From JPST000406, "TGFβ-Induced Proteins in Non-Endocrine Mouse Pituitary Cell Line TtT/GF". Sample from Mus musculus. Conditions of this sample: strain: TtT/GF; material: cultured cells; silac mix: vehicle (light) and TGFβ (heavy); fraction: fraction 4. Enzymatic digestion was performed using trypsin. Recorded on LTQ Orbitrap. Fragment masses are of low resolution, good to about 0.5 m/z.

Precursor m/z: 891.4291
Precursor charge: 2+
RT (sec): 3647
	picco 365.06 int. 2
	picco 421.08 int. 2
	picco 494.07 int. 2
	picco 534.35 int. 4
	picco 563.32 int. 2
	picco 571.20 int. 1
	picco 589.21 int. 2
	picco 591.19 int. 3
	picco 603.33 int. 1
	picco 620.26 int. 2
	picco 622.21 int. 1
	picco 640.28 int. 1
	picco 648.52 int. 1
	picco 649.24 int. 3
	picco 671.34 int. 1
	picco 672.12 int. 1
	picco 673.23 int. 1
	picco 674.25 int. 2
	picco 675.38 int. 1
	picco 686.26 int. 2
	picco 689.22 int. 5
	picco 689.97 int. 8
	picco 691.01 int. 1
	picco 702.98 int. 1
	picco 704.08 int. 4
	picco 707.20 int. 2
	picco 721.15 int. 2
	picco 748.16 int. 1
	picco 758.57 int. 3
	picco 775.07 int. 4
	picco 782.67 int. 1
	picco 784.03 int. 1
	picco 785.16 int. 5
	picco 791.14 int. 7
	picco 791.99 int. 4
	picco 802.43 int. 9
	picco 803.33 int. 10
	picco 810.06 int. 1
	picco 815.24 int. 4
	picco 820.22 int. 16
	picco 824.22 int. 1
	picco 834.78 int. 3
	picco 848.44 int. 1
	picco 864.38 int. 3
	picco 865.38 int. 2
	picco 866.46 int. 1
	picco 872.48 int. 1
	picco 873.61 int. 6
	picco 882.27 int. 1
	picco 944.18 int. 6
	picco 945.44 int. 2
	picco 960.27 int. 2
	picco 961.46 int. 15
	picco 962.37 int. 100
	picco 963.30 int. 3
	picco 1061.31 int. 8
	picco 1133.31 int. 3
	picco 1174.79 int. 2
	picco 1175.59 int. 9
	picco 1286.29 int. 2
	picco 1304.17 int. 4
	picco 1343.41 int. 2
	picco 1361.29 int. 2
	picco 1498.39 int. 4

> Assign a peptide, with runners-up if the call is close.
ISGGYENVPTDDIHMK(+6.02) (prob. 99%)

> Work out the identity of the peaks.
534.35 = y4, 589.21 = b6-H2O, 649.24 = y5, 704.08 = b7-NH3, 791.14 = y14++, 802.43 = b8-H2O, 803.33 = b8-NH3, 820.22 = b8, 834.78 = y15++, 944.18 = y8-H2O, 945.44 = y8-NH3, 962.37 = y8, 963.30 = y8 13C, 1061.31 = y9, 1133.31 = b11, 1175.59 = y10, 1343.41 = b13-H2O, 1498.39 = b14